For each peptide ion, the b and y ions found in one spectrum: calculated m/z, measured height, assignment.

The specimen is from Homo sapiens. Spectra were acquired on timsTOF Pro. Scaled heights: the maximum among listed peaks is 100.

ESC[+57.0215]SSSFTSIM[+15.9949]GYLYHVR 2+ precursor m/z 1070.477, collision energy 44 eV
411.246	48	y3
574.310	96	y4
687.394	60	y5
907.478	15	y7
1167.598	100	y9
1589.778	16	y13

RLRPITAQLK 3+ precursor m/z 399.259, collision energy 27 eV
213.650	34	b3++
260.197	93	y2
262.177	28	b4++
270.192	27	b2
318.719	46	b5++
369.243	74	b6++
404.761	94	b7++
426.294	8	b3
468.791	100	b8++
520.335	37	y9++
523.346	23	b4
525.333	34	b9++
560.340	34	y5
737.478	23	b6
770.477	34	y7
808.515	34	b7
936.574	16	b8

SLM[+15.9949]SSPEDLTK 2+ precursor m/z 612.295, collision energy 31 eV
248.160	21	y2
348.159	63	b3
361.245	34	y3
435.191	48	b4
476.271	48	y4
522.223	26	b5
605.314	36	y5
702.367	100	y6
789.399	55	y7
876.431	63	y8
1023.466	43	y9
1077.477	8	b10